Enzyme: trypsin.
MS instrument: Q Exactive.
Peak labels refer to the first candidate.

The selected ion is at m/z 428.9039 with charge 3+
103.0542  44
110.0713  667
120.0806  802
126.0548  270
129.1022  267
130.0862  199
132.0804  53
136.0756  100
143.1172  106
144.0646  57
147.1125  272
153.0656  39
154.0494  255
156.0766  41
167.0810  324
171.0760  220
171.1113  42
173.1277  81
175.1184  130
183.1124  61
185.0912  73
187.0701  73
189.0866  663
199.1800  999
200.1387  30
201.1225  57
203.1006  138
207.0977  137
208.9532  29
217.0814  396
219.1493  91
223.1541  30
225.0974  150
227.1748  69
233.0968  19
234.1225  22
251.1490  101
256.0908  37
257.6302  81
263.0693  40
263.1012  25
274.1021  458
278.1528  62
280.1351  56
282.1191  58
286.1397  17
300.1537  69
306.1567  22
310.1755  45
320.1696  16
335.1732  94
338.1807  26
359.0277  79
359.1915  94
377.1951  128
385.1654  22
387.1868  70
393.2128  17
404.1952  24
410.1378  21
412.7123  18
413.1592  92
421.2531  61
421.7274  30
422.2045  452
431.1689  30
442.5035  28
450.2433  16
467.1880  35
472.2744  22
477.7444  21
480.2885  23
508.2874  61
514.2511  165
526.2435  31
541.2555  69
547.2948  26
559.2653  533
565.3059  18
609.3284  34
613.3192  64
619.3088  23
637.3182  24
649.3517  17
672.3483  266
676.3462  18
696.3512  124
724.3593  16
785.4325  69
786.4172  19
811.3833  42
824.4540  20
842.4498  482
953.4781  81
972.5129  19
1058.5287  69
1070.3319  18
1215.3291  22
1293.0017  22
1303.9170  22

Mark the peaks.
immonium H 110.0713
y1-H2O 129.1022
y1-NH3 130.0862
y1 147.1125
a2 199.1800
b2 227.1748
internal SEG-H2O 256.0908
internal SEG 274.1021
y2 278.1528
y5(2+) 280.1351
internal HSG 282.1191
internal EGL 300.1537
internal IHS-H2O 320.1696
y3 335.1732
internal IHS 338.1807
internal ISEG 387.1868
y4-H2O 404.1952
internal HSGM 413.1592
internal GLIH 421.2531
y8(2+) 421.7274
y4 422.2045
y9-NH3(2+) 477.7444
y5-H2O 541.2555
y5 559.2653
y6 672.3483
y7 785.4325
y8 842.4498
y9-H2O 953.4781
y10 1058.5287

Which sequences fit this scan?
LISEGLIHSGMK (confident, 99%)